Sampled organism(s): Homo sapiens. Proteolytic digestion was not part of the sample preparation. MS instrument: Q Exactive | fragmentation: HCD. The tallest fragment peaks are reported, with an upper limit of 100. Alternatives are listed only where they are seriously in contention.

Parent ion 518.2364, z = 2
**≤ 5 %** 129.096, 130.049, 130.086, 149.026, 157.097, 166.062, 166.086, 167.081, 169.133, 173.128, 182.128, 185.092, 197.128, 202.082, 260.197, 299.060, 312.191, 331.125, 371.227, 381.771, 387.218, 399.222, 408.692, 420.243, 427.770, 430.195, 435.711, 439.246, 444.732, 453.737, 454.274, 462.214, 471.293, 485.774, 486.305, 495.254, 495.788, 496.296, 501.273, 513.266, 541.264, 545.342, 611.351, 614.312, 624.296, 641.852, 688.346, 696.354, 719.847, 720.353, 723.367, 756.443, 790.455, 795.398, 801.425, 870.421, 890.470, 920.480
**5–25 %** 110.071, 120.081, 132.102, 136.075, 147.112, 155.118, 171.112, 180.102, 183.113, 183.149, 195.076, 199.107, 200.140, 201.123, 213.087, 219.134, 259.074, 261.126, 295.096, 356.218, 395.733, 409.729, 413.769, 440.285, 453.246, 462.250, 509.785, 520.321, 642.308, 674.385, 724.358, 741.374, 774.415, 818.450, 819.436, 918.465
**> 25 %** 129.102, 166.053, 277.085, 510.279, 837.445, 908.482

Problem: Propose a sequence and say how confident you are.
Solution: TPISNEVEM(+15.99) (prob. 99%)

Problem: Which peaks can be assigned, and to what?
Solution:
166.053,y1
171.112,a2
199.107,b2
277.085,y2-H2O
295.096,y2
312.191,b3
331.125,internal-SNE
371.227,a4
399.222,b4
430.195,internal-SNEV
495.254,b5-H2O
513.266,b5
541.264,internal-PISNE
614.312,a6
624.296,b6-H2O
642.308,b6
723.367,b7-H2O
741.374,b7
870.421,b8
Further peaks fit a co-eluting peptide: KAYERGISL (2+), giving y1 132.102, b2 200.140, y2 219.134, y5 545.342, y6 674.385, b7 818.450, y7 837.445, y8 908.482